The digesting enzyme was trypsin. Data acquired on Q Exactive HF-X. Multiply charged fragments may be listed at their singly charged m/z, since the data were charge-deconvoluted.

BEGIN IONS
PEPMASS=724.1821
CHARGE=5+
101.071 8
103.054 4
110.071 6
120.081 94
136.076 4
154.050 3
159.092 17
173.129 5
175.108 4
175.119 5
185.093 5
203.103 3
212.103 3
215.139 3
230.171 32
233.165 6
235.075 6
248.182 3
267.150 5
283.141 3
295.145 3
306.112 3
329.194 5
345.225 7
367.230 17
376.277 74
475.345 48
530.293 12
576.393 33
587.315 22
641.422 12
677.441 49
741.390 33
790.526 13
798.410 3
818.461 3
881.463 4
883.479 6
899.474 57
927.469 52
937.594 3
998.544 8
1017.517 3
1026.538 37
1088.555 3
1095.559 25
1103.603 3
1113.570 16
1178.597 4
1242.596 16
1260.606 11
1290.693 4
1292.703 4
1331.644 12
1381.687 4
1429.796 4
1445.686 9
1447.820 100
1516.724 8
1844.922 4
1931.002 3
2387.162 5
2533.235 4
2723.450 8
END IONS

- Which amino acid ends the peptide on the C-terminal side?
  That is lysine (K).

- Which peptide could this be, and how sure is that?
  #1 (tmt)-HYGPGWVSM(ox)ANAGK(tmt)DTNGSQFFITTVK(tmt) 99%

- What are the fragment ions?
  immonium Q at 101.071, immonium H at 110.071, immonium F at 120.081, immonium Y at 136.076, immonium W at 159.092, int. TT-CO at 175.108, int. TT-H2O at 185.093, int. TT at 203.103, int. GPG at 212.103, int. IT at 215.139, intact tag at 230.171, int. SM(ox) at 235.075, int. FF-CO at 267.150, int. FF at 295.145, int. SM(ox)A at 306.112, b1 at 367.230, y1 at 376.277, y2 at 475.345, b2 at 530.293, y3 at 576.393, b3 at 587.315, y4 at 677.441, b5 at 741.390, y5 at 790.526, a6 at 899.474, b6 at 927.469, y6 at 937.594, a7 at 998.544, b7 at 1026.538, b8-H2O at 1095.559, b8 at 1113.570, b9-H2O at 1242.596, b9 at 1260.606, b10 at 1331.644, b11-CH4SO at 1381.687, b11 at 1445.686, b12 at 1516.724, b14 at 1931.002, b19-H2O at 2387.162, b20 at 2533.235

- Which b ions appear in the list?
  b1, b2, b3, b5, b6, b7, b8, b9, b10, b11, b12, b14 and b20.

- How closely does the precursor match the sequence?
  Theoretical m/z 724.1823; mass error -0.3 ppm.

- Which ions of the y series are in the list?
  y1, y2, y3, y4, y5 and y6.

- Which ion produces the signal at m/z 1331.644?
  The peak at m/z 1331.644 is assigned to b10, which represents the first 10 residues (HYGPGWVSMA), charge 1+.